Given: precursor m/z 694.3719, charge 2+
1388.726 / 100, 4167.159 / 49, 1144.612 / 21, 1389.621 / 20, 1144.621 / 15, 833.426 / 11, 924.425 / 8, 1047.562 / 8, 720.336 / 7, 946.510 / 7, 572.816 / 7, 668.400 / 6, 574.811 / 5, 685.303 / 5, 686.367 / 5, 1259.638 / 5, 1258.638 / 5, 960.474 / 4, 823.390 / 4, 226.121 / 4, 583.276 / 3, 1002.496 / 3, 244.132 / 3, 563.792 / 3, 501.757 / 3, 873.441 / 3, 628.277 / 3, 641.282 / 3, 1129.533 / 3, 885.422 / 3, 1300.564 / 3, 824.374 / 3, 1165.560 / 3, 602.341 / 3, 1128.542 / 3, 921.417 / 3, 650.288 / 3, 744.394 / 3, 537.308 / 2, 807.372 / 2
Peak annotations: 720.336 (y6), 833.426 (y7), 946.510 (y8), 1047.562 (y9), 1144.612 (y10), 572.816 (y10++), 1259.638 (y11), 244.132 (b2), 668.400 (b6), 1128.542 (b10), 226.121 (b2-H2O), 537.308 (b5-H2O)
Call: KDPTILTDEDIK
Probability: 99%
Mods: none | Elemental formula: C60H102N14O23 | Precursor error: +3.6 ppm | Matched intensity: 24% | Backbone bonds with an ion: 7 of 11 | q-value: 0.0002 | Order not shown by the fragments: T7-D10, I11-K12

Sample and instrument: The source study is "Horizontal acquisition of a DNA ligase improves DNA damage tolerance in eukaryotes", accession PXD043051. Source species: Adineta vaga. Recorded for this sample: material: whole animal soluble protein extract. Proteolysis was carried out with trypsin. MS instrument: timsTOF Pro.